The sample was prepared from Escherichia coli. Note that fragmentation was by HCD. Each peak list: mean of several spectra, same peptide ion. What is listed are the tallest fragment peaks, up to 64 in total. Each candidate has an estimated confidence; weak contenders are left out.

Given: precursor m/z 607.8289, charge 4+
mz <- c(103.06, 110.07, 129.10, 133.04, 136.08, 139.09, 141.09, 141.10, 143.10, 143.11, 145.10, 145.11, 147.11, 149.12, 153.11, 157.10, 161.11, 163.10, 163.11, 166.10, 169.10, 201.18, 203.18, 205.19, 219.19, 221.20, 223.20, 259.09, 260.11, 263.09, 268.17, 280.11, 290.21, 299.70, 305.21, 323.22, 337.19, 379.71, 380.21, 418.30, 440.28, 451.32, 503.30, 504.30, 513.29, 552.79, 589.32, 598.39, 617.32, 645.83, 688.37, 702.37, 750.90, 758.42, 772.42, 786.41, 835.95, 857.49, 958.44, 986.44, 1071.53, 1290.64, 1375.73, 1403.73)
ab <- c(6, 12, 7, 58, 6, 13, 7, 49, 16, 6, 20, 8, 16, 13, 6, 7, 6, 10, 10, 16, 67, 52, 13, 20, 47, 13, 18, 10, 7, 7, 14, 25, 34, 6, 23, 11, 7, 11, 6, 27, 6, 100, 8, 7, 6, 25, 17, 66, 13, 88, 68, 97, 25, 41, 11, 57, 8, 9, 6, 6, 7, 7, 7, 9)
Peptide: [iTRAQ8plex]-IC[Carbamidomethyl]TGRPDEGIPAVC[Carbamidomethyl]FK[iTRAQ8plex] (confidence 0.99)
Chemical formula: C92[13C]14H174N28[15N]2O30S2 | Calculated monoisotopic mass: 2427.2864 Da | Matched intensity: 58%
Ion assignments:
451.32,y1
598.39,y2
299.70,y2 2+
758.42,y3
379.71,y3 2+
857.49,y4
513.29,y6 2+
418.30,b1
552.79,b7 2+
617.32,b8 2+
1290.64,b9
645.83,b9 2+
1403.73,b10
702.37,b10 2+
750.90,b11 2+
786.41,b12 2+
835.95,b13 2+
1375.73,a10
141.10,internal PA-CO
169.10,internal PA
260.11,internal VC[Carbamidomethyl]
268.17,internal GIP
133.04,imm. C(cam)
305.21,cleaved tag